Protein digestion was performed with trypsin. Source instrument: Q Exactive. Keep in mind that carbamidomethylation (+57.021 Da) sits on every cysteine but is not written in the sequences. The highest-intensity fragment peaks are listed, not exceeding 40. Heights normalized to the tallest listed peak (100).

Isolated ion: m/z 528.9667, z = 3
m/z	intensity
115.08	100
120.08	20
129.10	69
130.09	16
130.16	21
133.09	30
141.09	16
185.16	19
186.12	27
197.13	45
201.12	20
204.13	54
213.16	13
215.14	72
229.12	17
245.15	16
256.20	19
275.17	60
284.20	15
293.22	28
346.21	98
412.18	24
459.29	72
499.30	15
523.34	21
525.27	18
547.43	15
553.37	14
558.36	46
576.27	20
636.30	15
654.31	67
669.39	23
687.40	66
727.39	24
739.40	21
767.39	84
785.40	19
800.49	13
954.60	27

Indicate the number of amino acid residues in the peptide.
15 residues in total.

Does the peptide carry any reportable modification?
No.

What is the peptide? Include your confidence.
- ELEGKDILEVIAAGK	secure, 99%

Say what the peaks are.
y1-H2O = 129.10, y1-NH3 = 130.09, VI-CO internal = 185.16, y2-H2O = 186.12, DI-CO internal = 201.12, y2 = 204.13, VI internal = 213.16, a2 = 215.14, DI internal = 229.12, y3 = 275.17, VIA internal = 284.20, y4 = 346.21, y5 = 459.29, y6 = 558.36, b6-H2O = 654.31, y7-H2O = 669.39, y7 = 687.40, b7-H2O = 767.39, b7 = 785.40, y8 = 800.49

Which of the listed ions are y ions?
y2, y3, y4, y5, y6, y7 and y8.

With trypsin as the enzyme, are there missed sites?
Missed sites: 1, after K5.